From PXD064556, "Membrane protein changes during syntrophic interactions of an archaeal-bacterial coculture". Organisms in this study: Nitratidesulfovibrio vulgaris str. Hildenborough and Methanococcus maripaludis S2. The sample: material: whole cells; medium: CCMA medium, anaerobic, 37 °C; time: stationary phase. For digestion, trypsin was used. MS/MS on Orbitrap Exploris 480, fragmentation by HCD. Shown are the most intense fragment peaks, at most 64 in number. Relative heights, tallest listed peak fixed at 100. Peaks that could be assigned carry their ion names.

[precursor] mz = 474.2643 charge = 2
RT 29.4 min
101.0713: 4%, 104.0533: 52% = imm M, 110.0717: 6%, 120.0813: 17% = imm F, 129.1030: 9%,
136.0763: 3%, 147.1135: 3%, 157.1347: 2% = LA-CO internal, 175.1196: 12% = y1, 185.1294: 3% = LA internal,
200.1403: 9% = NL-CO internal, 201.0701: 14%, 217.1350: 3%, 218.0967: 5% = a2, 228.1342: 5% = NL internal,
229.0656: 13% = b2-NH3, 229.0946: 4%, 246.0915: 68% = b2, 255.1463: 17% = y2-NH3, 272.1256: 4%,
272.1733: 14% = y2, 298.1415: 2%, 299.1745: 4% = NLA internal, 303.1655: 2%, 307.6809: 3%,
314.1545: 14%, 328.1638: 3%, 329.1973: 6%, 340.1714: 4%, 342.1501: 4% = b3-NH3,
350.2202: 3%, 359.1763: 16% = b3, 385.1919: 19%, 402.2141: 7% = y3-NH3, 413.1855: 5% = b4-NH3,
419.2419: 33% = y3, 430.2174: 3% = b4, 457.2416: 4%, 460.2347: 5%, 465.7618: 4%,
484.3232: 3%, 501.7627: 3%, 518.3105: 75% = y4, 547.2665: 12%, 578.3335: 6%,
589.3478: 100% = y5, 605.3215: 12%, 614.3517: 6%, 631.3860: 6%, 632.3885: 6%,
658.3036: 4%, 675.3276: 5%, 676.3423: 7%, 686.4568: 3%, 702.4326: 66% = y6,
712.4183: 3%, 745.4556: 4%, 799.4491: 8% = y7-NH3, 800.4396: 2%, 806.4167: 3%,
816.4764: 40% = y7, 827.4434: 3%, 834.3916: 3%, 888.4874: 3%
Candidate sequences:
* MNLAVFPR (0.99)
Chemical formula: C43H70N12O10S
Mass error: +8.6 ppm
Bonds covered: 7 of 7
Protein match: 1-aminocyclopropane-1-carboxylate deaminase (DVU_2646, Q728F7)
Order not shown by the fragments: none